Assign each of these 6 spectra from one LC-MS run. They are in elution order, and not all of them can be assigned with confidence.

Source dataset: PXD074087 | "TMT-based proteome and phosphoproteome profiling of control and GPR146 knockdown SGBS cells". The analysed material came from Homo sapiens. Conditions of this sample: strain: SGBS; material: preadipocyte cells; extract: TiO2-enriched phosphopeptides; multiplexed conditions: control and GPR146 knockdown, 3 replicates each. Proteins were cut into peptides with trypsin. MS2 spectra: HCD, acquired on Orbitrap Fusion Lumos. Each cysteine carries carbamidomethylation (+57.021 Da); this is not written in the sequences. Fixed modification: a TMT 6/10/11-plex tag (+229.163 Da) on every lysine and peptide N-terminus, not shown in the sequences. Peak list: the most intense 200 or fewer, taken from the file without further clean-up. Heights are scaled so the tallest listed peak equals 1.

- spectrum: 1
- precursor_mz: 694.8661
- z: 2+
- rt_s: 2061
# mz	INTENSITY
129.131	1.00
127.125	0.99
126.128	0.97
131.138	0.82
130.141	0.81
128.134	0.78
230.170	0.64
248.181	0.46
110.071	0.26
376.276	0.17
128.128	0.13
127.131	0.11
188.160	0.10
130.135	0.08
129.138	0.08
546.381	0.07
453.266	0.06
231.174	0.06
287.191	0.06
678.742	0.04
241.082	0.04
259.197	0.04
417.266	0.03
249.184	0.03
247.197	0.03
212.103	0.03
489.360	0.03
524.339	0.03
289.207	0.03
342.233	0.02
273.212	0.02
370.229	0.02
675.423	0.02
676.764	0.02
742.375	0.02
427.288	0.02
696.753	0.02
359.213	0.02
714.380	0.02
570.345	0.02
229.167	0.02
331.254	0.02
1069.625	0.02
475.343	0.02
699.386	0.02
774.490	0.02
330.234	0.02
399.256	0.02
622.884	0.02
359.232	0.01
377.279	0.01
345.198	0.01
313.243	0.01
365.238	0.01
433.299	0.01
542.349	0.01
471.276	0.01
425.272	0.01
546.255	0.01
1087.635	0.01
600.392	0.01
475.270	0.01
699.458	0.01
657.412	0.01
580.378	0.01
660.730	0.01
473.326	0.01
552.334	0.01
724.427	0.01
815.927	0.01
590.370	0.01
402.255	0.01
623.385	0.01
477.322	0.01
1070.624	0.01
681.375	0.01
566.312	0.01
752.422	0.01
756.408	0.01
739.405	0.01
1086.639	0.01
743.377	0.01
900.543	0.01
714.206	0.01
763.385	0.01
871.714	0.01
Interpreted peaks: y(1) +K = 376.276; y(2) +L = 489.360; y(3) +G = 546.381; y(4) +E = 675.423; y(5) +V = 774.490; b(1) +G = 287.191; y(4)-H2O = 657.412; b(2)-CH4SO = 370.229; a(1) = 259.197; tag ion = 230.170; tag reporter = 126.128; tag reporter = 127.125; tag reporter = 127.131; tag reporter = 128.128; tag reporter = 128.134; tag reporter = 129.131; tag reporter = 129.138; tag reporter = 130.135; tag reporter = 130.141; tag reporter = 131.138; tag ion isotope = 231.174; y(1) isotope = 377.279
Leading candidate: GM[Oxidation]T[Phospho]VEGLK
Confidence: high
Other possibilities: none

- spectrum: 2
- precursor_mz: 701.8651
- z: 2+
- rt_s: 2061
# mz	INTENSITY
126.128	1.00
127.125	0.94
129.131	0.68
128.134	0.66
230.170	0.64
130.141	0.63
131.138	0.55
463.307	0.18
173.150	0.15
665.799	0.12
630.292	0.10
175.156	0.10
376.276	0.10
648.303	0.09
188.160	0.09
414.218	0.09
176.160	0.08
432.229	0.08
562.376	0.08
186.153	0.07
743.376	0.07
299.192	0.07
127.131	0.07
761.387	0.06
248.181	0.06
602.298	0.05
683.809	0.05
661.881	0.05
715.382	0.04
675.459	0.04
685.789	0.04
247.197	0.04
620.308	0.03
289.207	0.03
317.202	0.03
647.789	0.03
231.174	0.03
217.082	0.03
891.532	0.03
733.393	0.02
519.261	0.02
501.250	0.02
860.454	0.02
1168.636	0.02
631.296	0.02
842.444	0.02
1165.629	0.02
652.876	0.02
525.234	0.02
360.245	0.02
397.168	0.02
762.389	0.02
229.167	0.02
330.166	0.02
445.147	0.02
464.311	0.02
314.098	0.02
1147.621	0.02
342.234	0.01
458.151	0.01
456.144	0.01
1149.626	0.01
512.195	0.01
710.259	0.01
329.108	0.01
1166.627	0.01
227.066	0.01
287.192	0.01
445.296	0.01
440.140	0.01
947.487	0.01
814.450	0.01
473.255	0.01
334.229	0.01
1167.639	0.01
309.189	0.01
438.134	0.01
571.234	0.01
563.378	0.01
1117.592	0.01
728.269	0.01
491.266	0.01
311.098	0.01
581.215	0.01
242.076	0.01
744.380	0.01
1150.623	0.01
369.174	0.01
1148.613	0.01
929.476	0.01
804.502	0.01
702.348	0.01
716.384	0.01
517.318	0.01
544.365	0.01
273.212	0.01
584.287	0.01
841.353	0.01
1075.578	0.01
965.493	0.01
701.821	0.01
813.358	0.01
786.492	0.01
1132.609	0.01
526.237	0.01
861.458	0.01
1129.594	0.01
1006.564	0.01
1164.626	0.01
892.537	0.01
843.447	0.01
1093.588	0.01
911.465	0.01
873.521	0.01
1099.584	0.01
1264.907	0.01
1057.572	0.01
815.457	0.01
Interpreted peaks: y(1) +K = 376.276; y(2) +S = 463.307; y(3) +V = 562.376; y(4) +L = 675.459; y(5) +E = 804.502; y(6) +S = 891.532; y(7) +D = 1006.564; b(1) +S[Phospho] = 397.168; b(2) +D = 512.195; b(4) +SE = 728.269; b(5) +L = 841.353; y(2)-H2O = 445.296; y(3)-H2O = 544.365; y(5)-H2O = 786.492; y(6)-H2O = 873.521; b(2)-H3PO4 = 414.218; b(3)-H3PO4 = 501.250; b(3)-H2O = 581.215; b(4)-H3PO4 = 630.292; b(4)-H2O = 710.259; b(5)-H3PO4 = 743.376; b(6)-H3PO4 = 842.444; b(7)-H3PO4 = 929.476; a(1) = 369.174; a(3) = 571.234; a(5) = 813.358; precursor-H3PO4^2 = 652.876; SEL internal = 330.166; tag ion = 230.170; tag reporter = 126.128; tag reporter = 127.125; tag reporter = 127.131; tag reporter = 128.134; tag reporter = 129.131; tag reporter = 130.141; tag reporter = 131.138; tag ion isotope = 231.174; y(2) isotope = 464.311; y(3) isotope = 563.378; b(4)-H3PO4 isotope = 631.296; b(5)-H3PO4 isotope = 744.380; b(6)-H3PO4 isotope = 843.447; y(6) isotope = 892.537
Leading candidate: S[Phospho]DSELVSK
Confidence: very high
Other possibilities: none

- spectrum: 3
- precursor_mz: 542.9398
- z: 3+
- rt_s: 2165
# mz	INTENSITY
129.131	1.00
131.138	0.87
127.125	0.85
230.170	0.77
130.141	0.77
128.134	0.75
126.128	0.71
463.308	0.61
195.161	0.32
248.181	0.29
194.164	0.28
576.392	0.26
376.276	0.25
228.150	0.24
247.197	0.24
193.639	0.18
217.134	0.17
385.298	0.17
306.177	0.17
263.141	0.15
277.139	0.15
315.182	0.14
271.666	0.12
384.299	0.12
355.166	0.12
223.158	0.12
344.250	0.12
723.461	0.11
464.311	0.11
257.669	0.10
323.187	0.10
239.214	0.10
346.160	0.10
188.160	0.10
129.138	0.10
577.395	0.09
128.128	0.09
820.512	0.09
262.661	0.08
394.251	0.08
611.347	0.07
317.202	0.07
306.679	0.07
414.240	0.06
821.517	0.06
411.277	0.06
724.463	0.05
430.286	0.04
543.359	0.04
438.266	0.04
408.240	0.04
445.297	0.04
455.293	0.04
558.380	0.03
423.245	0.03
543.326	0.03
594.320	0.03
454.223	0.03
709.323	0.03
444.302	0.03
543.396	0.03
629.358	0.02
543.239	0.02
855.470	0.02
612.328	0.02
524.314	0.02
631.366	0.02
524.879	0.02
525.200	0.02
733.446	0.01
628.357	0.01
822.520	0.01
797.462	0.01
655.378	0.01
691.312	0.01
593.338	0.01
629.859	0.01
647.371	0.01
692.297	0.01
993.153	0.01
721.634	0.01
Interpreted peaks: y(1) +K = 376.276; y(2) +S = 463.308; y(3) +L = 576.392; y(4) +F = 723.461; y(5) +P = 820.512; b(1)^2 +R = 193.639; b(2)^2 +S[Phospho] = 277.139; y(2)-H2O = 445.297; y(3)-H2O = 558.380; b(2)-H3PO4 = 455.293; b(2)-H3PO4^2 = 228.150; b(3)-H3PO4^2 = 271.666; b(4)-H3PO4 = 709.323; b(4)-H3PO4^2 = 355.166; tag ion = 230.170; tag reporter = 126.128; tag reporter = 127.125; tag reporter = 128.128; tag reporter = 128.134; tag reporter = 129.131; tag reporter = 129.138; tag reporter = 130.141; tag reporter = 131.138; y(2) isotope = 464.311; y(3) isotope = 577.395; y(4) isotope = 724.463; y(5) isotope = 821.517; y(5) 2nd isotope = 822.520
Leading candidate: RS[Phospho]SS[Phospho]PFLSK
Confidence: high
Other possibilities: RSS[Phospho]S[Phospho]PFLSK, very low

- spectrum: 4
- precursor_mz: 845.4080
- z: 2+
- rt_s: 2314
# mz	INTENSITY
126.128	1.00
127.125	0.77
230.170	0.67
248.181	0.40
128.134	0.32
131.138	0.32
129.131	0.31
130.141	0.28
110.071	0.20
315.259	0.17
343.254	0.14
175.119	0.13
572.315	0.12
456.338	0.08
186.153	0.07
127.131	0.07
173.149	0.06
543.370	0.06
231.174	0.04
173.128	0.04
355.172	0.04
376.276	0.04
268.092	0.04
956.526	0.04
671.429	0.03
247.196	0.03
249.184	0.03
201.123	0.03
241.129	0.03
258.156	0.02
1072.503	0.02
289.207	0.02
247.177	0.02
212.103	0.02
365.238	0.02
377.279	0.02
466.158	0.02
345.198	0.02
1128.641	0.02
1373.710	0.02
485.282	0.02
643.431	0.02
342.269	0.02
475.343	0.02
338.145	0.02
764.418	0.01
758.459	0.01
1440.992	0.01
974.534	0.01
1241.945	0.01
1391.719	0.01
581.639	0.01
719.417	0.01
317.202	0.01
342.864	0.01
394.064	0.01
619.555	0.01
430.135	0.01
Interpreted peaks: y(1) +R = 175.119; b(1) +I = 343.254; b(2) +L = 456.338; b(3) +S = 543.370; b(4) +Q = 671.429; b(5) +S = 758.459; b(7) +TD = 974.534; y(2)-CH4SO = 258.156; y(4)-CH4SO = 485.282; b(7)-H2O = 956.526; a(1) = 315.259; a(4) = 643.431; tag ion = 230.170; tag reporter = 126.128; tag reporter = 127.125; tag reporter = 127.131; tag reporter = 128.134; tag reporter = 129.131; tag reporter = 130.141; tag reporter = 131.138; tag ion isotope = 231.174
Leading candidate: ILSQSTDS[Phospho]LNM[Oxidation]R
Confidence: high
Other possibilities: ILSQST[Phospho]DSLNM[Oxidation]R, very low

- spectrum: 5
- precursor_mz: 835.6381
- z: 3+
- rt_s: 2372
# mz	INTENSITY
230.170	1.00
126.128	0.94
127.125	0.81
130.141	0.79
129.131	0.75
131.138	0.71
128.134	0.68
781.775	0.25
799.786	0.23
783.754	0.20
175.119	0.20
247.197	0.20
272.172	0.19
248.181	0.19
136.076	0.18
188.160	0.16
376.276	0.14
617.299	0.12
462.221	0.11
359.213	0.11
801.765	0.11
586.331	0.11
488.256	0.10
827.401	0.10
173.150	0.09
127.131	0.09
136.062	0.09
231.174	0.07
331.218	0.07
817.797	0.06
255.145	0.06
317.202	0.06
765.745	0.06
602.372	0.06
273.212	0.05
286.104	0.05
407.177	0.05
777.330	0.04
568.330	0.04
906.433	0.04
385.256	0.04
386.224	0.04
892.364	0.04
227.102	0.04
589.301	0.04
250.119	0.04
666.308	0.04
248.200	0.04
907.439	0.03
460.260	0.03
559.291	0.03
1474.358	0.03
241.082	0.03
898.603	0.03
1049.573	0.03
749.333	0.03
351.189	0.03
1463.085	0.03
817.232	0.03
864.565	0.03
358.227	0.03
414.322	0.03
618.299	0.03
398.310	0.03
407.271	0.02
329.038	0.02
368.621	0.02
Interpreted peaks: y(1) +R = 175.119; y(2) +P = 272.172; y(3) +I = 385.256; y(5) +SN = 586.331; b(1) +E = 359.213; b(2) +E = 488.256; b(3) +E = 617.299; b(4) +C = 777.330; b(5) +D = 892.364; y(2)-NH3 = 255.145; y(8)-H3PO4 = 827.401; a(1) = 331.218; a(2) = 460.260; a(3) = 589.301; a(4) = 749.333; Imm-Y = 136.076; tag ion = 230.170; tag reporter = 126.128; tag reporter = 127.125; tag reporter = 127.131; tag reporter = 128.134; tag reporter = 129.131; tag reporter = 130.141; tag reporter = 131.138; tag ion isotope = 231.174; b(3) isotope = 618.299
Leading candidate: EEECDS[Phospho]EGDGYGS[Phospho]DSNIPR
Confidence: low
Other possibilities: EEECDSEGDGY[Phospho]GS[Phospho]DSNIPR, very low; EEECDS[Phospho]EGDGYGSDS[Phospho]NIPR, very low; EEECDSEGDGY[Phospho]GSDS[Phospho]NIPR, very low

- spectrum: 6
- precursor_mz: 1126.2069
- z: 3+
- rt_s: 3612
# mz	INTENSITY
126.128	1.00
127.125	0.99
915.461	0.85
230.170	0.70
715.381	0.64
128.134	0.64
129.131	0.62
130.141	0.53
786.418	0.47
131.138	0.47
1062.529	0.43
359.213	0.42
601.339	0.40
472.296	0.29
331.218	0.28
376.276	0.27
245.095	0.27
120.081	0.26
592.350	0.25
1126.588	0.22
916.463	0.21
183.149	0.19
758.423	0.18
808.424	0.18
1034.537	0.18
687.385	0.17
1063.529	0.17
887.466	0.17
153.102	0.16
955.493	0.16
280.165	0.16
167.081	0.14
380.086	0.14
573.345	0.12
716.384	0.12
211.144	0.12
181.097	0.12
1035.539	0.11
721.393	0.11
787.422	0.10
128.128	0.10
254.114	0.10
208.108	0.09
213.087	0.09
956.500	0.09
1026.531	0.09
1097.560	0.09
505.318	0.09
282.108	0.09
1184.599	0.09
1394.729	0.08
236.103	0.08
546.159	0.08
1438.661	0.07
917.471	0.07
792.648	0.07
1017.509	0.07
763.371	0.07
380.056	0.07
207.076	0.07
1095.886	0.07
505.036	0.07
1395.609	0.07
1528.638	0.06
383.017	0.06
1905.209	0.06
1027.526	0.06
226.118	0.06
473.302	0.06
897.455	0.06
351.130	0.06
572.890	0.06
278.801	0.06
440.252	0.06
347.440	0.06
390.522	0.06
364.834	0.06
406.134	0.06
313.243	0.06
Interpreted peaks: y(1) +K = 376.276; y(2) +E = 505.318; y(3) +S = 592.350; y(4) +E = 721.393; y(5) +S = 808.424; y(6) +F = 955.493; y(7) +A = 1026.531; y(8) +A = 1097.560; y(9) +S = 1184.599; y(11) +PL = 1394.729; b(1) +E = 359.213; b(2) +L = 472.296; b(3) +E = 601.339; b(4) +N = 715.381; b(5) +A = 786.418; b(6) +E = 915.461; b(7) +F = 1062.529; b(6)-H2O = 897.455; a(1) = 331.218; a(3) = 573.345; a(4) = 687.385; a(5) = 758.423; a(6) = 887.466; a(7) = 1034.537; IP-CO internal = 183.149; IP internal = 211.144; PD internal = 213.087; PM[Oxidation] internal = 245.095; PDS[Phospho] internal = 380.086; PLSAA internal = 440.252; Imm-F = 120.081; tag ion = 230.170; tag reporter = 126.128; tag reporter = 127.125; tag reporter = 128.128; tag reporter = 128.134; tag reporter = 129.131; tag reporter = 130.141; tag reporter = 131.138; b(2) isotope = 473.302; b(4) isotope = 716.384; b(5) isotope = 787.422; b(6) isotope = 916.463; b(6) 2nd isotope = 917.471; y(6) isotope = 956.500; y(7) isotope = 1027.526; a(7) isotope = 1035.539; b(7) isotope = 1063.529
Leading candidate: ELENAEFIPM[Oxidation]PDS[Phospho]PSPLSAAFSESEK
Confidence: low
Other possibilities: ELENAEFIPM[Oxidation]PDSPS[Phospho]PLSAAFSESEK, low